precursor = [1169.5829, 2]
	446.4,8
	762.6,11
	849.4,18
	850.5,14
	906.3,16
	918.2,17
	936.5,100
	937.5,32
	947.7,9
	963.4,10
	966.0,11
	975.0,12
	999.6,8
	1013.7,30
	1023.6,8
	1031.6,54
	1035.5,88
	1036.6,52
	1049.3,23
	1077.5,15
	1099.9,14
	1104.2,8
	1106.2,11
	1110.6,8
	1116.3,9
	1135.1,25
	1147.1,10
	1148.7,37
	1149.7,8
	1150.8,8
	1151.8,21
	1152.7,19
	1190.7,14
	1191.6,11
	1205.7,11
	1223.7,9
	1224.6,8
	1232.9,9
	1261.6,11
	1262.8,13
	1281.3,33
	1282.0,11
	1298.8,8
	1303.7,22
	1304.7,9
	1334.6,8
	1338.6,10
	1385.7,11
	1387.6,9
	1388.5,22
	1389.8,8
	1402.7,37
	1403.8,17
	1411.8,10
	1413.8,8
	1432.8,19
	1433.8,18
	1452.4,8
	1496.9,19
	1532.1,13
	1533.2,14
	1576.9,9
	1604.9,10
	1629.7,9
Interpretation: IYIN[Deamidated]GGDGDGNLIVSSTNTSIAR (prob. 90%)
Precursor mass error: +2.7 ppm
Share of listed intensity explained: 57%
Residues whose order the peaks leave open: I1-Y2, N4-D7, G8-D9, T17-T19, S20-R23
Annotation:
| m/z | ion |
|---|---|
| 446.4 | y(4) |
| 762.6 | y(7) |
| 849.4 | y(8) |
| 906.3 | b(9) |
| 936.5 | y(9) |
| 937.5 | y(9) M+1 |
| 963.4 | b(10) |
| 975.0 | y(20)²⁺ |
| 1031.6 | y(21)²⁺ |
| 1035.5 | y(10) |
| 1036.6 | y(10) M+1 |
| 1077.5 | b(11) |
| 1148.7 | y(11) |
| 1149.7 | y(11) M+1 |
| 1190.7 | b(12) |
| 1191.6 | b(12) M+1 |
| 1261.6 | y(12) |
| 1303.7 | b(13) |
| 1304.7 | b(13) M+1 |
| 1385.7 | b(14)-NH3 |
| 1402.7 | b(14) |
| 1403.8 | b(14) M+1 |
| 1432.8 | y(14) |
| 1433.8 | y(14) M+1 |
| 1576.9 | b(16) |
| 1604.9 | y(16) |

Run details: Species listed for the study: Bathymodiolus thermophilus and Bathymodiolus azoricus. The sample: material: gill tissue. Proteins were digested with trypsin. The fragment scans are low resolution (about ±0.5 m/z).